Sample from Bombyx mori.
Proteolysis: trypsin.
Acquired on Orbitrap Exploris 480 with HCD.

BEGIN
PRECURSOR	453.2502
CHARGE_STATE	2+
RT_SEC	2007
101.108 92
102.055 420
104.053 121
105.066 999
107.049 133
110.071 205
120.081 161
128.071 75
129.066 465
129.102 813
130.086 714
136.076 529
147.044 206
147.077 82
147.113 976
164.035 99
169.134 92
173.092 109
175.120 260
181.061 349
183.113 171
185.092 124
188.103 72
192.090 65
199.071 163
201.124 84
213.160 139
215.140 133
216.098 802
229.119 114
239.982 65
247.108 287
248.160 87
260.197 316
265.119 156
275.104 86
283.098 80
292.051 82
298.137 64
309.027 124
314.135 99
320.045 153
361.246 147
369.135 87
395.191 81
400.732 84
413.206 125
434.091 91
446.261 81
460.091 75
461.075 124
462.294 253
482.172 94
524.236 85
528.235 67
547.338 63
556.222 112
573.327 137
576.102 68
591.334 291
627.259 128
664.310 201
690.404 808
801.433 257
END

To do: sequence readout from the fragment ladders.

Precursor neutral mass is 904.486 Da (m/z 453.2502, charge state 2+).

Series: y; read from: C-terminus; start: water plus a proton (19.018):
y1 147.113: +128.095 = K
y2 260.197: +113.084 = L/I
y3 361.246: +101.049 = T
y4 462.294: +101.048 = T
y5 591.334: +129.040 = E
y6 690.404: +99.070 = V
How far from the last y ion to MH+? 215.09 = a mass that would fit N + T, or Q + S

So far the sequence reads [215.09]VETTLK, with masses in place of the unread parts. Each L may be isoleucine.

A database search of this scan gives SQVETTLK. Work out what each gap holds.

SQ accounts for the 215.09 gap (calc. 215.091).
The peptide's calculated mass is 904.487 Da.

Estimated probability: 0.99
Peak identities: Imm-K 101.108 | Imm-E 102.055 | y1-H2O 129.102 | y1-NH3 130.086 | y1 147.113 | a2 188.103 | b2-NH3 199.071 | b2 216.098 | y2 260.197 | b3-NH3 298.137 | y3 361.246 | y7-H2O²⁺ 400.732 | y4 462.294 | b5-NH3 528.235 | y5-H2O 573.327 | y5 591.334 | y6 690.404 | y7-NH3 801.433